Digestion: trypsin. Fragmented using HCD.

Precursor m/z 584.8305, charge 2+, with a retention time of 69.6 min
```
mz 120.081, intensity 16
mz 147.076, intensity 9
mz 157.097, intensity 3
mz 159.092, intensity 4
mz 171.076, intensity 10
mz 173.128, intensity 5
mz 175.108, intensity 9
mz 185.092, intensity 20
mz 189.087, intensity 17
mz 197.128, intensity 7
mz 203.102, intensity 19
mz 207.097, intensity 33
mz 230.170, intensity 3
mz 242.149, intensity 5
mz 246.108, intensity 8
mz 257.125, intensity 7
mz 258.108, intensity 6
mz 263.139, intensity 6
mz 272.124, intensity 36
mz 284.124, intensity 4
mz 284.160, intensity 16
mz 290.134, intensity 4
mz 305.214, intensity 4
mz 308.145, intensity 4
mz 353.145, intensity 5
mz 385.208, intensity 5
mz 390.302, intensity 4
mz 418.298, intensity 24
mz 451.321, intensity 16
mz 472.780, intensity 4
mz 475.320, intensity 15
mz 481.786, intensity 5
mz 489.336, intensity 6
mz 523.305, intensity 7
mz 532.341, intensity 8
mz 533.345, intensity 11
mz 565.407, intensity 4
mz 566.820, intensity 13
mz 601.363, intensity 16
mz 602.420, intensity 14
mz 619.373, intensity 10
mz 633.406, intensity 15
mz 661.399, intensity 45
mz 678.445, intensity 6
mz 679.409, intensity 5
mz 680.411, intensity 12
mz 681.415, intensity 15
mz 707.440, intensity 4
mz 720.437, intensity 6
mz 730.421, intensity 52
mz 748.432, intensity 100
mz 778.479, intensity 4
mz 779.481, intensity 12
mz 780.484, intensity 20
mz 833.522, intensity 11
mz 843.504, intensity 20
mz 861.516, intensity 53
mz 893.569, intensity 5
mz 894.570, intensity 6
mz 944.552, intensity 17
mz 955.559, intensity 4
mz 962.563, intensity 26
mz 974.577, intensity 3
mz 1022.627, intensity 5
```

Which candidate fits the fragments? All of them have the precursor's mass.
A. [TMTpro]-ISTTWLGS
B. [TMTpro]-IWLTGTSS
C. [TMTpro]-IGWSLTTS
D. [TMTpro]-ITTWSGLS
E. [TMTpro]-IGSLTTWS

C, that is, [TMTpro]-IGWSLTTS. Matched ions (b and y): 1 for A, 1 for B, 8 for C, 1 for D and 2 for E.

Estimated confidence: near certain, 99%
Matched peaks: 159.092 (imm W) | 175.108 (TT-CO internal) | 185.092 (TT-H2O internal) | 189.087 (y2-H2O) | 203.102 (TT internal) | 207.097 (y2) | 290.134 (y3-H2O) | 305.214 (whole tag) | 308.145 (y3) | 390.302 (a1) | 418.298 (b1) | 475.320 (b2) | 633.406 (a3) | 661.399 (b3) | 720.437 (a4) | 730.421 (b4-H2O) | 748.432 (b4) | 833.522 (a5) | 843.504 (b5-H2O) | 861.516 (b5) | 944.552 (b6-H2O) | 962.563 (b6)